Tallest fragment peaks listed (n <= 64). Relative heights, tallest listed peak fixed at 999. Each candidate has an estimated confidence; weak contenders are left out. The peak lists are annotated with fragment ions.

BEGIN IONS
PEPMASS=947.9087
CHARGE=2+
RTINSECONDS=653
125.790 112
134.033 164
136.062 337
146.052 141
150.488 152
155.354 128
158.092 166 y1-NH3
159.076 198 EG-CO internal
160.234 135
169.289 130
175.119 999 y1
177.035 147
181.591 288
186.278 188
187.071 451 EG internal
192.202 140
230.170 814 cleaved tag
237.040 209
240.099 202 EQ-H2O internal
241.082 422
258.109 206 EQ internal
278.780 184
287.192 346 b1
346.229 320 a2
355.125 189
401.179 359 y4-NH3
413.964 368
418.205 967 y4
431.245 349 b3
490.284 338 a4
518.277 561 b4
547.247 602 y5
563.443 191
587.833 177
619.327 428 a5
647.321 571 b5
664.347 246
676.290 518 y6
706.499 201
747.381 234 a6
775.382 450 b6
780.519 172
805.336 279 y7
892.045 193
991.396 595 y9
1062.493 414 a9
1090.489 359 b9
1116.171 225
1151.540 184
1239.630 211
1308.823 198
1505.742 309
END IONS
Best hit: (tmt)-GSGSEQEGEEEEGGER (confidence 99%)
Modified residues: a TMT 6/10/11-plex tag on the N-terminus
Molecular formula: C70[13C]4H116N21[15N]O36
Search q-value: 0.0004
Protein: RNA polymerase-associated protein CTR9 homolog (Ctr9, G3V897)
Protein's organism: Rattus norvegicus

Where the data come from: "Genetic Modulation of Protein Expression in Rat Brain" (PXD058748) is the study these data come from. The sample derives from Rattus norvegicus. The digest was prepared with trypsin. Spectra were recorded on Orbitrap Fusion using HCD fragmentation.